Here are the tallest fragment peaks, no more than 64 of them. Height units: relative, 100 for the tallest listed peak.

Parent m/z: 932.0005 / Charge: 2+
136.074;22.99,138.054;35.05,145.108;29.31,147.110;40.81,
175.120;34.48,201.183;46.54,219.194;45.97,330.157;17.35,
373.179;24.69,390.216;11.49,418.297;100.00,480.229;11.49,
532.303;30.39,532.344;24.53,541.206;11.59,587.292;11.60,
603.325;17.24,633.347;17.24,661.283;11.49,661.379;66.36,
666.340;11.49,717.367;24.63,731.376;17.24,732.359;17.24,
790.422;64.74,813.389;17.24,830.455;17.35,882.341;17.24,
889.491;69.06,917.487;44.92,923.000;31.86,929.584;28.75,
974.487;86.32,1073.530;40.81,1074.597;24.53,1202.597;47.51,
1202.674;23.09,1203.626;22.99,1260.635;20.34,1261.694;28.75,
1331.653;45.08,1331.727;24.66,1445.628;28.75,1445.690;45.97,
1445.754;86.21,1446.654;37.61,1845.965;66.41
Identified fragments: y_1 at 175.120, y_3-NH3 at 373.179, y_3 at 390.216, b_1 at 418.297, b_2 at 532.344, y_6 at 603.325, b_3 at 661.379, y_13++ at 666.340, y_7 at 731.376, b_4 at 790.422, y_8 at 830.455, b_5 at 889.491, y_9 at 917.487, precursor-H2O++ at 923.000, y_10 at 974.487, y_12 at 1202.597, y_13 at 1331.653, b_10 at 1331.727, y_14 at 1445.690
Best match: [+304.2054]-LNEEVGSVQAAASQR [firm]
Modified residues: an iTRAQ 8-plex tag on the N-terminus
Mass error: +3.4 ppm
Matched intensity: 49%
Backbone bonds with an ion: 12 of 14
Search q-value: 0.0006
Observed mass: 1861.986 Da
Order not fixed by the main ion series: S13-Q14

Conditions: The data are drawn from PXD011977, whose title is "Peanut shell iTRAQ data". Organism(s): Arachis hypogaea. Recorded for this sample: run type: fraction series; material: shell; extract: high-pH reversed-phase peptide fraction; itraq channels: mixed treatment conditions. Proteins were digested with trypsin. Instrument of acquisition: TripleTOF 5600.